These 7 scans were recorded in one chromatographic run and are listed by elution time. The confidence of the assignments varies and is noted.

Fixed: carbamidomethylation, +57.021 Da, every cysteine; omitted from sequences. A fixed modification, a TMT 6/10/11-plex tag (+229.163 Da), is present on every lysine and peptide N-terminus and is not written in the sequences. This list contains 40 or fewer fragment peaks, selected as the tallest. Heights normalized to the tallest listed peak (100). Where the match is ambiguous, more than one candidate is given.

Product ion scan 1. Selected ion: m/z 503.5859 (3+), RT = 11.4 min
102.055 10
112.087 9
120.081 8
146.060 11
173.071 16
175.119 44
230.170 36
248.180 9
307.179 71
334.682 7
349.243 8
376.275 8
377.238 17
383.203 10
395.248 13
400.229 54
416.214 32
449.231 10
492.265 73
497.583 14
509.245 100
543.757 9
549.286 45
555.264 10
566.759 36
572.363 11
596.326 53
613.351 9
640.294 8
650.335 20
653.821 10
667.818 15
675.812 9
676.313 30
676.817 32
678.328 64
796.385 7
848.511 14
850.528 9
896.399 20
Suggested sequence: not identified

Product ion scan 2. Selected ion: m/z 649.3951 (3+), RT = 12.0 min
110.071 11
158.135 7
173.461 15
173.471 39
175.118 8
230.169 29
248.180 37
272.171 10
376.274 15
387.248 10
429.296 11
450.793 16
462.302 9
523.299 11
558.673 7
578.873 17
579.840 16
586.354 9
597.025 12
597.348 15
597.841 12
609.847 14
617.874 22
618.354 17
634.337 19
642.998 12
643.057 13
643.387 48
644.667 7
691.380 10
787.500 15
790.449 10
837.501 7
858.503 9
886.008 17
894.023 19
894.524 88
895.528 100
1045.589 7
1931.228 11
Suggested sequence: KAEEELASKPR via the M+1 peak
How sure: moderate
Annotated peaks:
110.071 11 unknown
158.135 7 unknown
173.461 15 unknown
173.471 39 unknown
175.118 8 y1
230.169 29 cleaved tag
248.180 37 unknown
272.171 10 y2
376.274 15 unknown
387.248 10 unknown
429.296 11 unknown
450.793 16 y6^2+
462.302 9 unknown
523.299 11 b5^2+
558.673 7 unknown
578.873 17 unknown
579.840 16 b6^2+
586.354 9 unknown
597.025 12 unknown
597.348 15 unknown
597.841 12 unknown
609.847 14 unknown
617.874 22 unknown
618.354 17 unknown
634.337 19 unknown
642.998 12 unknown
643.057 13 parent-H2O^3+
643.387 48 parent-NH3^3+
644.667 7 unknown
691.380 10 unknown
787.500 15 b3
790.449 10 unknown
837.501 7 b9^2+
858.503 9 unknown
886.008 17 unknown
894.023 19 unknown
894.524 88 unknown
895.528 100 unknown
1045.589 7 b5
1931.228 11 unknown

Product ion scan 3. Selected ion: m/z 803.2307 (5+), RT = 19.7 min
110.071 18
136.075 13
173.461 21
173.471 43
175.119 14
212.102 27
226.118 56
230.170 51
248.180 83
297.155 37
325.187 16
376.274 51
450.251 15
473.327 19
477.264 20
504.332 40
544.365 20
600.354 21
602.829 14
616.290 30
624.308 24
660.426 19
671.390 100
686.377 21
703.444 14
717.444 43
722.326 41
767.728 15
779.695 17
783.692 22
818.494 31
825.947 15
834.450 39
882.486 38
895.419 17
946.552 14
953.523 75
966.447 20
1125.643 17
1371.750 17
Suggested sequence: IEGAAPNAPTAATPQAAANAPQVPGAAPAEQQTGGVQK via the M+3 peak
How sure: strong
Annotated peaks:
110.071 18 unknown
136.075 13 unknown
173.461 21 unknown
173.471 43 unknown
175.119 14 unknown
212.102 27 int(PN)
226.118 56 int(PQ)
230.170 51 cleaved tag
248.180 83 unknown
297.155 37 int(PQA)
325.187 16 int(PQV)
376.274 51 y1
450.251 15 unknown
473.327 19 unknown
477.264 20 unknown
504.332 40 y2
544.365 20 unknown
600.354 21 b4
602.829 14 unknown
616.290 30 unknown
624.308 24 unknown
660.426 19 y4
671.390 100 b5
686.377 21 y11^2+
703.444 14 unknown
717.444 43 y5
722.326 41 unknown
767.728 15 unknown
779.695 17 unknown
783.692 22 unknown
818.494 31 y6
825.947 15 y15-NH3^2+
834.450 39 y15^2+
882.486 38 b7
895.419 17 unknown
946.552 14 y7
953.523 75 b8
966.447 20 unknown
1125.643 17 unknown
1371.750 17 y11

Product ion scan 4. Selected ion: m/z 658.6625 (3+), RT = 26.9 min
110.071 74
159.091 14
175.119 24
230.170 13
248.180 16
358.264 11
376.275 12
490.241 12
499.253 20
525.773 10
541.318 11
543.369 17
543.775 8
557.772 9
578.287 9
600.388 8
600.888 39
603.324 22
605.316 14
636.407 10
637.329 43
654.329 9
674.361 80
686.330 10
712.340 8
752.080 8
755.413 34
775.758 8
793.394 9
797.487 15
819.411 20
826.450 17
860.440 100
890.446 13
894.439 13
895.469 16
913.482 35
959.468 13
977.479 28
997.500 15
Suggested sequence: M(+15.99)VEVDASHWALWER
How sure: very strong
Annotated peaks:
110.071 74 immonium H
159.091 14 immonium W
175.119 24 y1
230.170 13 cleaved tag
248.180 16 unknown
358.264 11 unknown
376.275 12 unknown
490.241 12 y3
499.253 20 y7^2+
525.773 10 unknown
541.318 11 b3-CH4SO
543.369 17 unknown
543.775 8 unknown
557.772 9 b8^2+
578.287 9 y9^2+
600.388 8 unknown
600.888 39 unknown
603.324 22 y4
605.316 14 b3
636.407 10 unknown
637.329 43 parent-CH4SO^3+
654.329 9 unknown
674.361 80 y5
686.330 10 b10^2+
712.340 8 unknown
752.080 8 unknown
755.413 34 b5-CH4SO
775.758 8 unknown
793.394 9 unknown
797.487 15 unknown
819.411 20 b5
826.450 17 b6-CH4SO
860.440 100 y6
890.446 13 b6
894.439 13 unknown
895.469 16 unknown
913.482 35 b7-CH4SO
959.468 13 b7-H2O
977.479 28 b7
997.500 15 y7

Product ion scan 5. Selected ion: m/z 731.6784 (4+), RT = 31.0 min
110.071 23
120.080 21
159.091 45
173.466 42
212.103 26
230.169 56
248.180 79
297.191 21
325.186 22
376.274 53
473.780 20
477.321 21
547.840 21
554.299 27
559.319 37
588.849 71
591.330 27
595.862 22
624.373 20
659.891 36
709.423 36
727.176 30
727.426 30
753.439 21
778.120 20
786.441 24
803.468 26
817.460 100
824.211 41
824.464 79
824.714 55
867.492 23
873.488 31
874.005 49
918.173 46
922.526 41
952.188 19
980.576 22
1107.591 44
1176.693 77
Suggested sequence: FVDKLEGAVSEIPVYTSKPR via the M+1 peak
How sure: strong
Annotated peaks:
110.071 23 unknown
120.080 21 immonium F
159.091 45 unknown
173.466 42 unknown
212.103 26 unknown
230.169 56 cleaved tag
248.180 79 unknown
297.191 21 unknown
325.186 22 unknown
376.274 53 unknown
473.780 20 unknown
477.321 21 unknown
547.840 21 unknown
554.299 27 unknown
559.319 37 y13^3+
588.849 71 y8^2+
591.330 27 b3
595.862 22 b6^2+
624.373 20 b7^2+
659.891 36 b8^2+
709.423 36 b9^2+
727.176 30 parent-NH3^4+
727.426 30 parent-NH3^4+ isotope
753.439 21 y11^2+
778.120 20 y17^3+
786.441 24 unknown
803.468 26 unknown
817.460 100 b11^2+
824.211 41 unknown
824.464 79 unknown
824.714 55 unknown
867.492 23 unknown
873.488 31 unknown
874.005 49 b12^2+
918.173 46 unknown
922.526 41 b13^2+
952.188 19 unknown
980.576 22 y6
1107.591 44 unknown
1176.693 77 y8

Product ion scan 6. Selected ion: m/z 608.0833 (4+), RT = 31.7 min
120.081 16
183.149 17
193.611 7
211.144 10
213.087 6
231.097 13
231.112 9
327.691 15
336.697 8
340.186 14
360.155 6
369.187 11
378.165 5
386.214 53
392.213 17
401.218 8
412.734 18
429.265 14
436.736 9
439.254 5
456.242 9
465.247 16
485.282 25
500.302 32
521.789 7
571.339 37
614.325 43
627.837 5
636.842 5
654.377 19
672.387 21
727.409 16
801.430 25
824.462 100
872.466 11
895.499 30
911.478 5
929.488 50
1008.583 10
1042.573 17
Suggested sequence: AQAATEAGLFTEIAPIEVPGGR via the M+2 peak
How sure: very strong
Annotated peaks:
120.081 16 immonium F
183.149 17 int(PI-CO)
193.611 7 y4^2+
211.144 10 int(PI)
213.087 6 int(TE-H2O)
231.097 13 int(TE)
231.112 9 unknown
327.691 15 unknown
336.697 8 unknown
340.186 14 int(PIE)
360.155 6 int(FTE-H2O)
369.187 11 y4-NH3
378.165 5 int(FTE)
386.214 53 y4
392.213 17 unknown
401.218 8 unknown
412.734 18 y8^2+
429.265 14 b2
436.736 9 unknown
439.254 5 int(PIEV)
456.242 9 unknown
465.247 16 unknown
485.282 25 y5
500.302 32 b3
521.789 7 unknown
571.339 37 b4
614.325 43 y6
627.837 5 unknown
636.842 5 unknown
654.377 19 b5-H2O
672.387 21 b5
727.409 16 y7
801.430 25 b6
824.462 100 y8
872.466 11 b7
895.499 30 y9
911.478 5 b8-H2O
929.488 50 b8
1008.583 10 y10
1042.573 17 b9

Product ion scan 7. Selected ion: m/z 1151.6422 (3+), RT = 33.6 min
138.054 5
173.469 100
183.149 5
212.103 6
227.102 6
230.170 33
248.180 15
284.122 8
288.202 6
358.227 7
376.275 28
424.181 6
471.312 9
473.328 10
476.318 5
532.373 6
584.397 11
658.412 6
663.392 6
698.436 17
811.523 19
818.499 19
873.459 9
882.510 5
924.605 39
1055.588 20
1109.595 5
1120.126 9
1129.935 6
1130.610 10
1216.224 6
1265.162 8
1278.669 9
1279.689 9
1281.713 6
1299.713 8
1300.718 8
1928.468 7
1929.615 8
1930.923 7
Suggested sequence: QIINILPEGSAILNPELQPFCLGGDRK via the M+2 peak
How sure: strong
Other contenders: QIINILPEGSAILN(+0.98)PELQPFCLGGDRK via the M+1 peak - very weak
A deamidated peptide is hard to tell from a heavier isotope of the unmodified one.
Annotated peaks for the first candidate:
138.054 5 unknown
173.469 100 unknown
183.149 5 unknown
212.103 6 unknown
227.102 6 unknown
230.170 33 cleaved tag
248.180 15 unknown
284.122 8 int(PEG)
288.202 6 unknown
358.227 7 b1
376.275 28 y1
424.181 6 unknown
471.312 9 b2
473.328 10 unknown
476.318 5 unknown
532.373 6 y2
584.397 11 b3
658.412 6 unknown
663.392 6 unknown
698.436 17 b4
811.523 19 b5
818.499 19 unknown
873.459 9 y13^2+
882.510 5 unknown
924.605 39 b6
1055.588 20 unknown
1109.595 5 unknown
1120.126 9 unknown
1129.935 6 unknown
1130.610 10 unknown
1216.224 6 unknown
1265.162 8 unknown
1278.669 9 y9
1279.689 9 unknown
1281.713 6 unknown
1299.713 8 unknown
1300.718 8 unknown
1928.468 7 unknown
1929.615 8 unknown
1930.923 7 unknown

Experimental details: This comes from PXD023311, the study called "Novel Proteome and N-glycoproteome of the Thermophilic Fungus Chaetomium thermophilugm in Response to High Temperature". Species of origin: Thermochaetoides thermophila. Experimental condition: strain: CGMCC 3.17990; material: mycelium; medium: CCM medium; time: 3 days growth; temperature: 30, 50 and 55 °C mixed in one TMT set; fraction: 18. Cleaved with trypsin. Instrument and fragmentation method: Q Exactive Plus, HCD.